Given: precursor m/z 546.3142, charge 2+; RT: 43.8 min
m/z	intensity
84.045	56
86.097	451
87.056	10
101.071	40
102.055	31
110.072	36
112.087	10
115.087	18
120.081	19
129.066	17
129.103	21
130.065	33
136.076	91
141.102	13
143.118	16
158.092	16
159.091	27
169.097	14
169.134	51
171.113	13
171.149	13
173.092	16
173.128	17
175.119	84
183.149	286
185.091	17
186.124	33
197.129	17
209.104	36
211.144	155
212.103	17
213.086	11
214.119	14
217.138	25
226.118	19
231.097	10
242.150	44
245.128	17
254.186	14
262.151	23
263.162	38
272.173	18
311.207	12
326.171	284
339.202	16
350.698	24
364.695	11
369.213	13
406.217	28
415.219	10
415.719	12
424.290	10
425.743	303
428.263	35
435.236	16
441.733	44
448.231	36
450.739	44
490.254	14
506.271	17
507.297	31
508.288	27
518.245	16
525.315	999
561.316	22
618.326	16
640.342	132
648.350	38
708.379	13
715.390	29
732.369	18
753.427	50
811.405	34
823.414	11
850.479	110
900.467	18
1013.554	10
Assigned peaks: 175.119 [y1+]; 428.263 [y4+]; 525.315 [y5+]; 263.162 [y5++]; 640.342 [y6+]; 753.427 [y7+]; 850.479 [y8+]; 425.743 [y8++]; 129.066 [b2+]; 242.150 [b3+]; 339.202 [b4+]; 158.092 [y1-NH3+]; 508.288 [y5-NH3+]; 101.071 [a2+]; 311.207 [a4+]; 143.118 [internal GL-CO]; 171.113 [internal GL]; 183.149 [internal LP-CO]; 185.091 [internal DP-CO]; 211.144 [internal LP]; 213.086 [internal DP]; 326.171 [internal PLD]; 86.097 [imm. L/I]; 112.087 [imm. R-NH3]
Proposed sequence: AGLPLDPPGVR - 99%
Modified residues: none | Theoretical neutral mass: 1090.6135 Da | Mass error: +0.3 ppm | Intensity explained: 72% | Cleavages seen: 7 of 10 | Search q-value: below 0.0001 | Source protein: Luciferase-like domain-containing protein (FRAAL2800, Q0RM08) | Neutral mass: 1090.614 Da | Order taken from the database: A1-G2, P8-V10

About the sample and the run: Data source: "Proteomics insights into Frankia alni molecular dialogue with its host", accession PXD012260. The sample material stems from Frankia alni ACN14a. Sample details: strain: ACN14a. The protease here was trypsin. Tandem mass spectra were obtained on Q Exactive.